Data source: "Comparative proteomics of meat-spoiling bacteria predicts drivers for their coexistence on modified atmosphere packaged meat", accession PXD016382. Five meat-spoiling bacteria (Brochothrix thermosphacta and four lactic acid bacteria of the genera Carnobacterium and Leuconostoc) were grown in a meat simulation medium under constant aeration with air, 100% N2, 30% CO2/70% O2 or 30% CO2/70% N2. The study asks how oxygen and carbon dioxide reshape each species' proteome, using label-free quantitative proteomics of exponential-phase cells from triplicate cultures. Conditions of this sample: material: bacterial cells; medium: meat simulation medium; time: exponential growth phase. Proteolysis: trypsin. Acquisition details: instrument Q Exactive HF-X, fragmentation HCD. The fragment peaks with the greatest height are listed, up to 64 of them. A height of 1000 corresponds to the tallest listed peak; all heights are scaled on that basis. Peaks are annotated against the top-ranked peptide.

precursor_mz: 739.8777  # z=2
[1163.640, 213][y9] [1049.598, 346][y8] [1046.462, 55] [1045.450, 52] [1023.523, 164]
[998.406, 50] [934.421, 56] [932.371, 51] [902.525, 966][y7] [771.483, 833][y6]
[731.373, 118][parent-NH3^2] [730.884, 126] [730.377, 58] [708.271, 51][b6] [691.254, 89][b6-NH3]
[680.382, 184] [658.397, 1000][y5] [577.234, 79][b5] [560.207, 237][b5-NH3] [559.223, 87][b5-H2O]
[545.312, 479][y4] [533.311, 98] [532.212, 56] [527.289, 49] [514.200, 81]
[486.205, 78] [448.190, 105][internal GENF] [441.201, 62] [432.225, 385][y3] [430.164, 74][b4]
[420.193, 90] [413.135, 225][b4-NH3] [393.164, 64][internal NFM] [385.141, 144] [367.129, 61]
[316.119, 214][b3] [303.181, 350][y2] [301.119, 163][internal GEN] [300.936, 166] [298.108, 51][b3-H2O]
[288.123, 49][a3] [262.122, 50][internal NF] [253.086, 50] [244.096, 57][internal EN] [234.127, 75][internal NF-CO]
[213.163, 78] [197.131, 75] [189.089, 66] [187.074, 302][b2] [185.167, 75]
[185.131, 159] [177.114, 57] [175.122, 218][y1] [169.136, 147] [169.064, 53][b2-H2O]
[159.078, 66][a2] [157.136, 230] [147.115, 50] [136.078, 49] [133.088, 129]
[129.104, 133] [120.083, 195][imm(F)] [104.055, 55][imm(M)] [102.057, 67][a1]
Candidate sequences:
1. Q[Deamidated]GENFMILLEQR [strong]
Chemical formula: C64H103N17O21S
Calculated monoisotopic mass: 1477.7235 Da
Share of listed intensity explained: 71%
Bonds covered: 10 of 11
From protein: Small ribosomal subunit protein uS4 (rpsD, A0A1D2KMZ7)
Taxon: Brochothrix thermosphacta
Residues whose order the peaks leave open: Q1-G2